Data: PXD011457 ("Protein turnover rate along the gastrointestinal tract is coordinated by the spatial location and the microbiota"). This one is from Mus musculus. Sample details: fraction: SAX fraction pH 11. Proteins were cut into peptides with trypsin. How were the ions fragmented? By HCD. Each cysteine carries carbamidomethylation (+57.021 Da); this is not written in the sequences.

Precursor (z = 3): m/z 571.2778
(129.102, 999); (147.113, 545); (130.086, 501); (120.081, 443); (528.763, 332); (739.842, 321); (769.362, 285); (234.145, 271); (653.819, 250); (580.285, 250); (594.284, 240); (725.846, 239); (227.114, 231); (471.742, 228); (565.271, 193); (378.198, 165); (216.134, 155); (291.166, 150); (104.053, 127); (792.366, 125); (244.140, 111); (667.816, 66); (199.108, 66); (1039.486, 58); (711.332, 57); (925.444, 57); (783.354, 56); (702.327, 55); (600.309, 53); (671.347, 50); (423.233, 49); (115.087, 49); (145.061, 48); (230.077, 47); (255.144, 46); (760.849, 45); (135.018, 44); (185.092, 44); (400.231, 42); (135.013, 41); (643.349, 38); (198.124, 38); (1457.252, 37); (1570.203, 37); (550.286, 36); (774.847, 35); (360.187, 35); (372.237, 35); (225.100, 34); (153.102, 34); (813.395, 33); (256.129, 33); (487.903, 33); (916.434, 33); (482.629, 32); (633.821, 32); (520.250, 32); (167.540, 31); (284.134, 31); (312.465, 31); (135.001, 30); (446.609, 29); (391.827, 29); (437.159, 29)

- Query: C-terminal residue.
  Lysine [K].

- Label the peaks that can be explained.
  147.113 y1, 234.145 y2, 291.166 y3, 378.198 y4, 244.140 b2, 400.231 b4, 600.309 b6, 671.347 b7, 471.742 b9++, 528.763 b10++, 594.284 b11++, 667.816 b12++, 711.332 b13++, 739.842 b14++, 783.354 b15++, 129.102 y1-H2O, 130.086 y1-NH3, 216.134 y2-H2O, 360.187 y4-H2O, 725.846 y14-H2O++, 227.114 b2-NH3, 284.134 b3-NH3, 925.444 b9-NH3, 1039.486 b10-NH3, 520.250 b10-NH3++, 702.327 b13-H2O++, 774.847 b15-NH3++, 372.237 a4, 643.349 a7, 565.271 parent-H2O+++, 145.061 SG internal, 230.077 DN internal, 104.053 immonium M, 120.081 immonium F

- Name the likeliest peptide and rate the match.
  SRGVEAARDNMFSGSK
Chance of being right: 99%

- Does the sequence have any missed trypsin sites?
  2: after R2 and R8.

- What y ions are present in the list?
  y1, y2, y3 and y4.

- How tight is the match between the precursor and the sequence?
  Theory gives m/z 571.2775; the error is then +0.5 ppm.